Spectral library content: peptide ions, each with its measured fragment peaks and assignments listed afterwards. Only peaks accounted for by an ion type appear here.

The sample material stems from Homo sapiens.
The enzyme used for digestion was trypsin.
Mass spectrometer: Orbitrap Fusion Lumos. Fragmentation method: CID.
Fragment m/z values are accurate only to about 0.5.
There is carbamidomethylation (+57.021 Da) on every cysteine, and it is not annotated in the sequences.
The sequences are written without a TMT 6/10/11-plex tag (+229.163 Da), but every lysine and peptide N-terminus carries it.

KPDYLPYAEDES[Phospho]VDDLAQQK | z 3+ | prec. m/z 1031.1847
* 768.68|100 (b9++)
* 826.26|78 (b10++)
* 974.75|72 (b13-H3PO4++)
* 960.09|68 (y15-H3PO4++)
* 890.57|67 (b11++)
* 703.51|52 (y4)
* 1090.00|49 (b15-H3PO4++)
* 1075.74|46 (b5)
* 587.39|41 (b1)
* 931.47|37 (y6)
* 816.48|36 (y5)
* 1146.27|34 (b16-H3PO4++)
* 400.38|33 (b3++)
* 924.93|31 (b12-H3PO4++)
* 1046.62|29 (y7)
* 1253.33|27 (y19++)
* 962.43|25 (b4)
* 1181.66|24 (b17-H3PO4++)
* 799.44|23 (b3)
* 376.34|21 (y1)
* 1076.93|21 (b5 13C)
* 668.83|20 (b7++)
* 704.49|19 (y4 13C)
* 1081.39|18 (b14++)
Match confidence: high